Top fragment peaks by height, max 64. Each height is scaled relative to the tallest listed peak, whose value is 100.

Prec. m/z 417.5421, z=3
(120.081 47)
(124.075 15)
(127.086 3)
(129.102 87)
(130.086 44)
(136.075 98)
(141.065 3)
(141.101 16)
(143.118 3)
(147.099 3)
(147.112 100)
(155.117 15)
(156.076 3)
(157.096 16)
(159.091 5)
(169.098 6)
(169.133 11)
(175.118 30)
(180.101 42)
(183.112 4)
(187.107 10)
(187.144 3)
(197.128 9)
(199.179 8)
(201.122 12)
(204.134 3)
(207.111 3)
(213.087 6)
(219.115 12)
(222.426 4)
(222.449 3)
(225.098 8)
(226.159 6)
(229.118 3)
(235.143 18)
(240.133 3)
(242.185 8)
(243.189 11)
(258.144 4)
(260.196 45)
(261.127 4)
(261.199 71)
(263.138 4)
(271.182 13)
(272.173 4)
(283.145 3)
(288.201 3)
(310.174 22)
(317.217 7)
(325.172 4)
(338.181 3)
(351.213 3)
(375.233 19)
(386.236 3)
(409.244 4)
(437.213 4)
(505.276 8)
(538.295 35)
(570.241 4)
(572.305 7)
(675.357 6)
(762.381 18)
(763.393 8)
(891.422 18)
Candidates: {"LM[Oxidation]VESHYSLR": "almost certain, 99%"}
Modified residues: oxidation on M2; Cleavages seen: 8 of 9; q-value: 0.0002; Order not shown by the fragments: L1-M2
Fragment assignments: Y immonium 136.075 | y(4)+ 538.295 | y(1)+ 175.118 | y(3)+ 375.233 | y(7)+ 891.422 | y(6)+ 762.381 | b(2)-CH4SO+ 197.128 | y(5)+ 675.357 | b(2)+ 261.127 | y(7)-H2O++ 437.213 | y(5)++ 338.181 | y(2)+ 288.201

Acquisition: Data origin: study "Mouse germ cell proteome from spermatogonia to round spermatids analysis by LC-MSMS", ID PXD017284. Biological source: Mus musculus. Conditions of this sample: material: male germ cells; fraction: fraction 3. Peptides were produced with trypsin as the protease. The mass spectrometer used was Q Exactive HF, with HCD as the fragmentation method.